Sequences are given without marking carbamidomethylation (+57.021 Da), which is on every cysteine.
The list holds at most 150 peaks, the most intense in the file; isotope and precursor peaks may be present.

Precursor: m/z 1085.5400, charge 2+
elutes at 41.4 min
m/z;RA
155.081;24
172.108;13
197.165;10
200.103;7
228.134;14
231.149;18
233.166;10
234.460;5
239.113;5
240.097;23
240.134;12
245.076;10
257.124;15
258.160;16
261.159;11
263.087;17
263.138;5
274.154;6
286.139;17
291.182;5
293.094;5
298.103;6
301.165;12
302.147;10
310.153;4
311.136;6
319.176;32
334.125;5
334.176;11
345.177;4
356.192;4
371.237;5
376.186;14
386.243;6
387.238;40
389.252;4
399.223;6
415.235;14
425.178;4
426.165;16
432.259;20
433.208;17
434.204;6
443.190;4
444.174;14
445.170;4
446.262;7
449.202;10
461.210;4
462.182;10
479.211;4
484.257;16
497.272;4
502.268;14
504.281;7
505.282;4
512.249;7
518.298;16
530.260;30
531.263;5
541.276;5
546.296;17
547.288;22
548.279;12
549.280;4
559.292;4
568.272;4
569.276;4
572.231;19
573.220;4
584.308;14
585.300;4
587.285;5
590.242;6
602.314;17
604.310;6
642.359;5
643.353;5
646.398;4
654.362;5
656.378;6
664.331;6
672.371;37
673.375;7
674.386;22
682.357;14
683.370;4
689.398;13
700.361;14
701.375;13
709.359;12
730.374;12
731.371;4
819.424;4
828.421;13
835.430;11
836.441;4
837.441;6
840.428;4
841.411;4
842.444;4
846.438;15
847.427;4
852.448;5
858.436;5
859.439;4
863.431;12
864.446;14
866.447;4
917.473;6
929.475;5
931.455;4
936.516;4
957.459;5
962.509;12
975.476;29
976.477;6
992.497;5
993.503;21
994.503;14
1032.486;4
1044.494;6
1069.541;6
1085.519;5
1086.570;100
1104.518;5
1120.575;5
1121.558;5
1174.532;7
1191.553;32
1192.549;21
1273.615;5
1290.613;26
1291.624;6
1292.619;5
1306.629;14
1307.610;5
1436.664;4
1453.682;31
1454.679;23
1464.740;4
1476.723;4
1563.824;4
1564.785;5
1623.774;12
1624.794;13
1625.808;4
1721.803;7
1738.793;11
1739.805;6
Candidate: (carb)-KFLDGIYVSEKGTVQQADE - 0.99
Modified residues: carbamylation on the N-terminus
Formula: C95H148N24O34
Theoretical neutral mass: 2169.0590 Da
Precursor mass error: +3.0 ppm
Intensity explained: 42%
Taxon: Homo sapiens
Observed mass: 2169.065 Da
Order not fixed by the main ion series: K11-V14, D18-E19
Explained peaks: 172.108 [b1], 245.076 [y2-H2O], 263.087 [y2], 286.139 [internal LDG], 291.182 [a2], 301.165 [b2-H2O], 302.147 [b2-NH3], 319.176 [b2], 334.125 [y3], 334.176 [internal GIY], 345.177 [internal SEK], 356.192 [internal VQQ], 376.186 [internal FLD], 399.223 [internal LDGI], 415.235 [b3-NH3], 432.259 [b3], 433.208 [internal FLDG], 443.190 [internal QQAD], 444.174 [y4-H2O], 449.202 [internal DGIY], 462.182 [y4], 479.211 [internal YVSE], 530.260 [b4-NH3], 531.263 [b4-NH3 M+1], 547.288 [b4], 572.231 [y5-H2O], 573.220 [y5-NH3], 587.285 [b5-NH3], 590.242 [y5], 604.310 [b5], 682.357 [b12-NH3++], 700.361 [b6-NH3], 846.438 [b15-NH3++], 863.431 [b7-NH3], 957.459 [y9-H2O], 962.509 [b8-NH3], 975.476 [y9], 976.477 [y9 M+1], 1104.518 [y10], 1174.532 [y11-NH3], 1191.553 [y11], 1192.549 [y11 M+1], 1290.613 [y12], 1291.624 [y12 M+1], 1292.619 [y12 M+2], 1436.664 [y13-NH3], 1453.682 [y13], 1454.679 [y13 M+1], 1464.740 [b13-NH3], 1563.824 [b14-NH3], 1623.774 [y15], 1721.803 [y16-NH3], 1738.793 [y16], 1739.805 [y16 M+1]

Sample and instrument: Source species: Homo sapiens. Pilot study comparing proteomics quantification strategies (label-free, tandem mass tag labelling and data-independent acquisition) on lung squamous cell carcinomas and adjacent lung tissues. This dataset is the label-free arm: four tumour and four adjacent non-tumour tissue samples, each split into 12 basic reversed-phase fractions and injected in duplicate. Experimental condition: material: lung tissue; clinical group: lung squamous cell carcinoma tumor; method: label-free LC-MS/MS, Q Exactive, basic reversed-phase fractionation; fraction: bRPLC fraction 04. Fragmentation | HCD.